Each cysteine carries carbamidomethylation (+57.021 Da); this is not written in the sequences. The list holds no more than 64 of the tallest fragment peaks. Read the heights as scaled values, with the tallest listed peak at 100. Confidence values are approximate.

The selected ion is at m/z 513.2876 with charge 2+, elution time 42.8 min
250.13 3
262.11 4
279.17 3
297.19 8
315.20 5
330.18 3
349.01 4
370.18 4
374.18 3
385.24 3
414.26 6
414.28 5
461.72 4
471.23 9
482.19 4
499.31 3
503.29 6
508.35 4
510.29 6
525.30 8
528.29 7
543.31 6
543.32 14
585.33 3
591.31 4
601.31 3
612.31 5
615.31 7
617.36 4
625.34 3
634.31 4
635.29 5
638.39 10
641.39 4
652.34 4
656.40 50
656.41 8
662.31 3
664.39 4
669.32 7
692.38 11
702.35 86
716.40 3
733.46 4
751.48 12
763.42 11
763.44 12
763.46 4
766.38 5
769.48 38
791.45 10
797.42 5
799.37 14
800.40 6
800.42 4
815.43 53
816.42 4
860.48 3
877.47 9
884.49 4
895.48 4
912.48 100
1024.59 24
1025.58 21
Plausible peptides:
1. IPLSSSFFK (99%)
Modified residues: none
Formula: C50H76N10O13
Calculated mass: 1024.5593 Da
Mass error: +1.3 ppm
Matched intensity: 37%
Precursor neutral mass: 1024.561 Da
Order not fixed by the main ion series: F7-K9
Interpreted peaks:
250.13 3 ?
262.11 4 ?
279.17 3 ?
297.19 8 ?
315.20 5 ?
330.18 3 ?
349.01 4 ?
370.18 4 ?
374.18 3 ?
385.24 3 ?
414.26 6 ?
414.28 5 ?
461.72 4 ?
471.23 9 ?
482.19 4 ?
499.31 3 ?
503.29 6 ?
508.35 4 ?
510.29 6 ?
525.30 8 ?
528.29 7 ?
543.31 6 ?
543.32 14 ?
585.33 3 b6
591.31 4 ?
601.31 3 ?
612.31 5 ?
615.31 7 y5
617.36 4 ?
625.34 3 ?
634.31 4 ?
635.29 5 ?
638.39 10 ?
641.39 4 ?
652.34 4 ?
656.40 50 ?
656.41 8 ?
662.31 3 ?
664.39 4 ?
669.32 7 ?
692.38 11 ?
702.35 86 y6
716.40 3 ?
733.46 4 ?
751.48 12 ?
763.42 11 ?
763.44 12 ?
763.46 4 ?
766.38 5 ?
769.48 38 ?
791.45 10 ?
797.42 5 y7-H2O
799.37 14 ?
800.40 6 ?
800.42 4 ?
815.43 53 y7
816.42 4 ?
860.48 3 ?
877.47 9 ?
884.49 4 ?
895.48 4 ?
912.48 100 y8
1024.59 24 ?
1025.58 21 ?

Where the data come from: This sample is of Chryseobacterium nematophagum origin. The sample: material: culture supernatant (secreted proteins); genotype: wild type; time: overnight culture; extract: TCA precipitation. Enzyme used for proteolysis: trypsin. The instrument used was timsTOF HT.